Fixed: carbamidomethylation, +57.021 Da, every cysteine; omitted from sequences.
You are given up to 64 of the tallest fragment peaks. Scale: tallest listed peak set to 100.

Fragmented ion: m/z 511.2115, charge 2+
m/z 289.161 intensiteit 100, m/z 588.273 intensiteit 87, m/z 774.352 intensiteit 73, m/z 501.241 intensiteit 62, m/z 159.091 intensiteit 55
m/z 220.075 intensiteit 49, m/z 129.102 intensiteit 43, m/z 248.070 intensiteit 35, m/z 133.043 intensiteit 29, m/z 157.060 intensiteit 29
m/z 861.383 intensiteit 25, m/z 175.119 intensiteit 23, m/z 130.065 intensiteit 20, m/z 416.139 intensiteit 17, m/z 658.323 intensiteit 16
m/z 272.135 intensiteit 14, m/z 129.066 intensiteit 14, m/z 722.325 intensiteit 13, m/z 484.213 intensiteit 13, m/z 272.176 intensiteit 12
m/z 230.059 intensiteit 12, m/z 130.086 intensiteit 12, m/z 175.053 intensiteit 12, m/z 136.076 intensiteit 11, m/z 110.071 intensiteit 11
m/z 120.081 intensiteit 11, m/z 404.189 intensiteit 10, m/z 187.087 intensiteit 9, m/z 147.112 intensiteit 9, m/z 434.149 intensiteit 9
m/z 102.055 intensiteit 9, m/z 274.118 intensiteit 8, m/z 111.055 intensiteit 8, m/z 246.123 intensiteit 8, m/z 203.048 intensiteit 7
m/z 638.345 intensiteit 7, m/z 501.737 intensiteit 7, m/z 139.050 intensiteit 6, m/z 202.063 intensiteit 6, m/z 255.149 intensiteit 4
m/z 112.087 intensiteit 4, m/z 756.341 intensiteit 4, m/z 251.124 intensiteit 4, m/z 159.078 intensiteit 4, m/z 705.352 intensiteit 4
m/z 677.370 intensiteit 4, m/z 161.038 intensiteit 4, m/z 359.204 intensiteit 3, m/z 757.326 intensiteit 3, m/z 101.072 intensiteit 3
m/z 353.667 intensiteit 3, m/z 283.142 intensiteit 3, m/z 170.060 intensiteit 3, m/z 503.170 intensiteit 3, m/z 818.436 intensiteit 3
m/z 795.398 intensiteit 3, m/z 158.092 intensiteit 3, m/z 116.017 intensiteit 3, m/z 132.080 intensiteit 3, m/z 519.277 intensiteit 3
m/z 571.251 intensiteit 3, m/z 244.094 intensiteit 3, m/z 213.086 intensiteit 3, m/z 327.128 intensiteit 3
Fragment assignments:
* 175.119 = y1 +R
* 289.161 = y2 +N
* 404.189 = y3 +D
* 501.241 = y4 +P
* 251.124 = y4++
* 588.273 = y5 +S
* 774.352 = y6 +W
* 861.383 = y7 +S
* 248.070 = b2 +CS
* 434.149 = b3 +W
* 158.092 = y1-NH3
* 272.135 = y2-NH3
* 484.213 = y4-NH3
* 571.251 = y5-NH3
* 756.341 = y6-H2O
* 757.326 = y6-NH3
* 230.059 = b2-H2O
* 416.139 = b3-H2O
* 503.170 = b4-H2O
* 133.043 = a1
* 220.075 = a2
* 213.086 = PD internal
* 246.123 = SW-CO internal
* 274.118 = SW internal
* 327.128 = PDN internal
* 112.087 = Imm-R-NH3
* 159.091 = Imm-W
Proposed peptides:
1. CSWSPDNR (99%)
Share of listed intensity explained: 67% | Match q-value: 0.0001 | Stretches of unproven order: none

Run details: The proteins underwent trypsin digestion. Data acquired on Q Exactive.